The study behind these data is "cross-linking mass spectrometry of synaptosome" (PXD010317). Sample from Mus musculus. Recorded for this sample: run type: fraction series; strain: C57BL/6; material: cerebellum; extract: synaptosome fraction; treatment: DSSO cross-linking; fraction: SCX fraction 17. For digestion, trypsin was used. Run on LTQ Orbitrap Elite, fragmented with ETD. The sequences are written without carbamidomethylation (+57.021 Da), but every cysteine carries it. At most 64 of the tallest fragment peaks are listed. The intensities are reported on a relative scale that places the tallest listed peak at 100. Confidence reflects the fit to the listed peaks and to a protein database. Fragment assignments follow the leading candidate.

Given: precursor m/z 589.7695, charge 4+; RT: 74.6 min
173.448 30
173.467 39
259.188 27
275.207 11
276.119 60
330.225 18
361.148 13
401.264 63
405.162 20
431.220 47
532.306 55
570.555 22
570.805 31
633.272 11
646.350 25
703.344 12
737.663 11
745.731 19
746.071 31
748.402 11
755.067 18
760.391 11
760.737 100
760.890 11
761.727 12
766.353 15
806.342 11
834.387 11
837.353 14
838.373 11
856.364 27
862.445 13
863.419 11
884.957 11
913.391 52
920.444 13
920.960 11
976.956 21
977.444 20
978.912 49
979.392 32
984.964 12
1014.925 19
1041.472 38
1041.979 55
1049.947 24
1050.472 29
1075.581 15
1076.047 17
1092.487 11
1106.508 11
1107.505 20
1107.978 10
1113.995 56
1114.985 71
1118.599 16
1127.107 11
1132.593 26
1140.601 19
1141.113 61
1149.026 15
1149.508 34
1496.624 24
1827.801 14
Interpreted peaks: 275.207 = y2 +KK, 259.188 = z2 +KK, 330.225 = z3 +A, 401.264 = z4 +A, 532.306 = z5 +M, 646.350 = z6 +N, 431.220 = z8²⁺ +NT, 703.344 = z12²⁺, 834.387 = z14²⁺ +FD, 976.956 = z17²⁺ +EVG, 1041.472 = z18²⁺ +E, 737.663 = z19³⁺ +E, 276.119 = c2 +EE, 405.162 = c3 +E, 633.272 = c5 +EV, 837.353 = c7 +GF, 1496.624 = c12, 856.364 = c14²⁺ +NT, 913.391 = c15²⁺ +N, 978.912 = c16²⁺ +M, 1049.947 = c18²⁺ +AA, 1113.995 = c19²⁺ +K, 748.402 = z7+H, 862.445 = z8+H, 1041.979 = z18²⁺ isotope
Rank 1: EEEEVGFDWSDRNTNMAAKK
Chance of being right: 99%
PTMs: none
Calculated mass: 2355.0437 Da
Precursor error: +2.2 ppm
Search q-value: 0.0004
Protein's organism: Mus musculus
Observed mass: 2355.049 Da
Stretches of unproven order: E4-V5, W9-R12, N13-T14